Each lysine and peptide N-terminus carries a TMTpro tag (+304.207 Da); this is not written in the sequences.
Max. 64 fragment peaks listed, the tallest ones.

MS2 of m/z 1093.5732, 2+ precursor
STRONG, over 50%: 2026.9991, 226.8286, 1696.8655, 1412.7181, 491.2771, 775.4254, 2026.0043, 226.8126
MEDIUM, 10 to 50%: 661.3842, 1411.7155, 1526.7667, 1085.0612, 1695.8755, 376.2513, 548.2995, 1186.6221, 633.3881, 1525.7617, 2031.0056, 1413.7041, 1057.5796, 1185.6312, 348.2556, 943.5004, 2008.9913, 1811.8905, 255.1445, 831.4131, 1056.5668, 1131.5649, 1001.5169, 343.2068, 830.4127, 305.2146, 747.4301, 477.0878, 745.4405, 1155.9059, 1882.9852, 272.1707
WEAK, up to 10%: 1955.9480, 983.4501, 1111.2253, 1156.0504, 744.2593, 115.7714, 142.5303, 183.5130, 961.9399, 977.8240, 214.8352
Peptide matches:
1. ADGINPEELLGNSSAAAPR (very high)
PTMs: only the fixed ones; Formula: C86[13C]7H153N25[15N]2O33; Calculated monoisotopic mass: 2185.1300 Da; Precursor mass error: +0.9 ppm; Neutral mass: 2185.132 Da
Assigned peaks: {"y(14) M+1": 1412.7181, "b(2)": 491.2771, "b(5)": 775.4254, "b(4)": 661.3842, "y(14)": 1411.7155, "p-17^2+": 1085.0612, "y(17)": 1695.8755, "b(1)": 376.2513, "b(3)": 548.2995, "a(4)": 633.3881, "y(15)": 1525.7617, "y(12)": 1185.6312, "a(1)": 348.2556, "y(10)": 943.5004, "y(2)-17": 255.1445, "y(11)": 1056.5668, "b(7)": 1001.5169, "y(3)": 343.2068, "y(9)": 830.4127, "whole tag": 305.2146, "a(5)": 747.4301, "y(2)": 272.1707}

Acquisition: Peptides were produced with trypsin as the protease. Instrument of acquisition: Orbitrap Fusion Lumos.